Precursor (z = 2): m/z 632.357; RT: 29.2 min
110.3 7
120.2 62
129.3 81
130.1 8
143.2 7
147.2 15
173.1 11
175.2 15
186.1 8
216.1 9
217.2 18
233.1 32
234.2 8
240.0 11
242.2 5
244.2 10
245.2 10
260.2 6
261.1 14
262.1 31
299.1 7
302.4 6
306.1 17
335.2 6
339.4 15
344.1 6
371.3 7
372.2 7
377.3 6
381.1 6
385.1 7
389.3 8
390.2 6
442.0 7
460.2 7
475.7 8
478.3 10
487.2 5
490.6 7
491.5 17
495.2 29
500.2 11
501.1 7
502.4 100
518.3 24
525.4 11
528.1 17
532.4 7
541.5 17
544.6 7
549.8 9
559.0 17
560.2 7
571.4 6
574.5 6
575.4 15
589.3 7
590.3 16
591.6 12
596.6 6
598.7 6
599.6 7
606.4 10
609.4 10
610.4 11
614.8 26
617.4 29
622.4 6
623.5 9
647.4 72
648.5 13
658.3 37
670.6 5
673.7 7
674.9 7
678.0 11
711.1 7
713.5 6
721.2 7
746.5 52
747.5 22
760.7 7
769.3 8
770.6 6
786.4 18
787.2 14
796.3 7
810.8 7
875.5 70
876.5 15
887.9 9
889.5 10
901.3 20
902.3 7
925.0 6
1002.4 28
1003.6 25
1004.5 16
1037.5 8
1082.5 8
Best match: FLKEVGVTSQR
Assignment confidence: 0.98
Mods: none; Share of listed intensity explained: 37%; Cleavages seen: 8 of 10; Neutral mass: 1262.699 Da
Assigned peaks: 175.2: y1, 233.1: a2, 261.1: b2, 371.3: b3-18, 389.3: b3, 390.2: y3, 502.4: y9^2, 518.3: b4, 559.0: y10^2, 590.3: y5, 617.4: b5, 623.5: precursor-18^2, 647.4: y6, 648.5: y6 13C, 746.5: y7, 747.5: y7 13C, 875.5: y8, 876.5: y8 13C, 1003.6: y9, 1004.5: y9 13C

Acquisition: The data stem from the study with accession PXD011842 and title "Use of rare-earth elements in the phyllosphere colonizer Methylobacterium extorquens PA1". The sample originates from Methylorubrum extorquens PA1. Sample details: strain: PA1; material: bacterial cells; setting: in planta (Arabidopsis thaliana phyllosphere). Protein digestion was performed with trypsin. Fragment spectra were generated by HCD and measured on Orbitrap Fusion. Low-resolution MS/MS; allow 0.5 m/z on fragment masses.